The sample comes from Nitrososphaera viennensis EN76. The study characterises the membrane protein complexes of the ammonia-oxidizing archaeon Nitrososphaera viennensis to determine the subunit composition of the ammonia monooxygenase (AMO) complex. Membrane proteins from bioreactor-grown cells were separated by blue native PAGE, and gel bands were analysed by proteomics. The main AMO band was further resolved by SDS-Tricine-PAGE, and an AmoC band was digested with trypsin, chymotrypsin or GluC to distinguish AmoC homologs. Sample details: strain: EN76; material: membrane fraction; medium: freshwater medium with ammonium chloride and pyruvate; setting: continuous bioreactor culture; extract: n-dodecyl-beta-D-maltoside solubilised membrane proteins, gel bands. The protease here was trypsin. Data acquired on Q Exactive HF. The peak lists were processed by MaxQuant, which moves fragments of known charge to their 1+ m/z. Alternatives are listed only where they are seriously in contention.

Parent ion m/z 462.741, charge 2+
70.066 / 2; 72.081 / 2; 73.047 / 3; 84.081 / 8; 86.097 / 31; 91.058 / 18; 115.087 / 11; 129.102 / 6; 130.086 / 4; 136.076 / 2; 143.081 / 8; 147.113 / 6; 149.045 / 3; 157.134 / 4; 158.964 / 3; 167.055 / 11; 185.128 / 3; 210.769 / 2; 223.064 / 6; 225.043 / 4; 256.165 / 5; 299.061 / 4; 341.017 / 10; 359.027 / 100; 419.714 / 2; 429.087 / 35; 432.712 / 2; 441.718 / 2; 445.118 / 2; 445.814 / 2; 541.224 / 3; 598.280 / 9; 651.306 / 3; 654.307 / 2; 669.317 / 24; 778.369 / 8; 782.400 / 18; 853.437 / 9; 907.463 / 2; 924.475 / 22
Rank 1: AAIAAAATDK and a sodium ion in place of a proton (+21.982 Da), position not fixed by the fragments
Confidence: 90%
Protein: succinate dehydrogenase (sdhA, A0A060HMQ1)
Precursor neutral mass: 923.467 Da
Ion assignments:
70.066 / 2 unassigned; 72.081 / 2 unassigned; 73.047 / 3 unassigned; 84.081 / 8 immonium K-NH3; 86.097 / 31 immonium L/I; 91.058 / 18 unassigned; 115.087 / 11 a2; 129.102 / 6 y1-H2O; 130.086 / 4 y1-NH3; 136.076 / 2 unassigned; 143.081 / 8 b2; 147.113 / 6 y1; 149.045 / 3 unassigned; 157.134 / 4 unassigned; 158.964 / 3 unassigned; 167.055 / 11 unassigned; 185.128 / 3 unassigned; 210.769 / 2 unassigned; 223.064 / 6 unassigned; 225.043 / 4 unassigned; 256.165 / 5 b3; 299.061 / 4 unassigned; 341.017 / 10 unassigned; 359.027 / 100 unassigned; 419.714 / 2 unassigned; 429.087 / 35 unassigned; 432.712 / 2 unassigned; 441.718 / 2 unassigned; 445.118 / 2 unassigned; 445.814 / 2 unassigned; 541.224 / 3 unassigned; 598.280 / 9 y6; 651.306 / 3 y7-H2O; 654.307 / 2 unassigned; 669.317 / 24 y7; 778.369 / 8 b9; 782.400 / 18 y8; 853.437 / 9 y9; 907.463 / 2 unassigned; 924.475 / 22 parent